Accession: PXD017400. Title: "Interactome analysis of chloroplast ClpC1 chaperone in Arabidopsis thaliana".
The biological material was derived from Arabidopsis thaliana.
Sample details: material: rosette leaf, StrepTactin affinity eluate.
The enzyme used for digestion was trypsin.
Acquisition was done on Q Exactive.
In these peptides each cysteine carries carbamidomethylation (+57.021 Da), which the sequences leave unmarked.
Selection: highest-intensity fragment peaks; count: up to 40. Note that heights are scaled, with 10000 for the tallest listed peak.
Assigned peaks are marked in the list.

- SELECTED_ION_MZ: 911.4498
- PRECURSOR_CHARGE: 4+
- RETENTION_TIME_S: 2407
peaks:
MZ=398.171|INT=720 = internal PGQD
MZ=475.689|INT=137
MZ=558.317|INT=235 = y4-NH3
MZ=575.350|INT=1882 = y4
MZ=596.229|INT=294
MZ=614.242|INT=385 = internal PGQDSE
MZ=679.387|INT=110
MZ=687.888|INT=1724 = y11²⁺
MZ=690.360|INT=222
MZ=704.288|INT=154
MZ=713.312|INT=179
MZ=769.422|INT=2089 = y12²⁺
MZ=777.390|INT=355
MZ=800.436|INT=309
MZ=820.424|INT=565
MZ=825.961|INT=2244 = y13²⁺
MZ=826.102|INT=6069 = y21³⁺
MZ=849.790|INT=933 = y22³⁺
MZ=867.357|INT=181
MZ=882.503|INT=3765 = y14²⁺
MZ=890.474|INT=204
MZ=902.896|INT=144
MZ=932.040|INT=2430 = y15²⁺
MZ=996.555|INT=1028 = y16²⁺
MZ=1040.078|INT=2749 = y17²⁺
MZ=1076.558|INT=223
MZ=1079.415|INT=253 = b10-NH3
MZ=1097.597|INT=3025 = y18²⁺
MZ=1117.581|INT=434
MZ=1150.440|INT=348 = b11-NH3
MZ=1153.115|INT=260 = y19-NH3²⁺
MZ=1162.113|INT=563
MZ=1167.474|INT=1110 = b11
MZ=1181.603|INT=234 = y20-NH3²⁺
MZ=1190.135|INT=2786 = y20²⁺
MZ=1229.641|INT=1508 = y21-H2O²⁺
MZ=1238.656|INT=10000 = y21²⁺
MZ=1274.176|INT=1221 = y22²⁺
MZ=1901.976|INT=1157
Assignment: WNYDGSSTGQAPGQDSEVILYPQAIFKDPFRR
Confidence: 0.90
Modifications: none | Calculated monoisotopic mass: 3641.7539 Da | Matched intensity: 90% | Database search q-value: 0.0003